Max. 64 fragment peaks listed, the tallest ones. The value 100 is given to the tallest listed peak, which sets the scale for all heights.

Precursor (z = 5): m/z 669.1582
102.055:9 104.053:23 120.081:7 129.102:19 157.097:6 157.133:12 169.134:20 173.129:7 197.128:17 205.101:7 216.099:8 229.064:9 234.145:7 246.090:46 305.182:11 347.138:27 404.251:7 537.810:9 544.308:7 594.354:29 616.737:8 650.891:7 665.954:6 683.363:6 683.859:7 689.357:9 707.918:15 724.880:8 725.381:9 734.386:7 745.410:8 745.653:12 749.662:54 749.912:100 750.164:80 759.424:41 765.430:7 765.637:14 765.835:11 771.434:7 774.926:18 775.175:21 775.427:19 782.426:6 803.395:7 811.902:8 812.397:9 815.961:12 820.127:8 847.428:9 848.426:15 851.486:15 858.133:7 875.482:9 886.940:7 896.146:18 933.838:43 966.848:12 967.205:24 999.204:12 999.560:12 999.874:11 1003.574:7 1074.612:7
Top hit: MNTPVLNDNLRAATEALCNLLAKEDKVVASK
Match confidence: high, 99%
Molecular formula: C142H245N41O47S2
Calculated mass: 3340.7483 Da
Precursor mass error: +1.9 ppm
Matched intensity: 43%
Protein: YlbF family regulator (Amuc_1588, B2ULM1)
Position in protein: 1-31
Species: Akkermansia muciniphila
Observed mass: 3340.755 Da
Stretches of unproven order: M1-N2, D8-E15, E24-V27, S30-K31
Interpreted peaks:
immonium E 102.055
immonium M 104.053
y1-H2O 129.102
b2-NH3 229.064
y2 234.145
b2 246.090
y3 305.182
b3 347.138
y4 404.251
y10++ 537.810
y15+++ 544.308
y11++ 594.354
y12++ 650.891
y13++ 707.918
y14++ 759.424
b15-H2O++ 811.902
b15-NH3++ 812.397
y15++ 815.961
b16-H2O++ 847.428
y16++ 851.486
y24+++ 858.133
y8 875.482
y25+++ 896.146
y26+++ 933.838
y27+++ 966.848
y28+++ 999.204
y9 1003.574
y10 1074.612

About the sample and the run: Species of origin: Akkermansia muciniphila ATCC BAA-835. Conditions of this sample: strain: MucT (ATCC BAA-835); material: cells; medium: basal medium; treatment: vehicle control; time: 21 h. Proteins were subjected to digestion with trypsin. Tandem mass spectra were obtained on Orbitrap Exploris 480 by means of HCD fragmentation.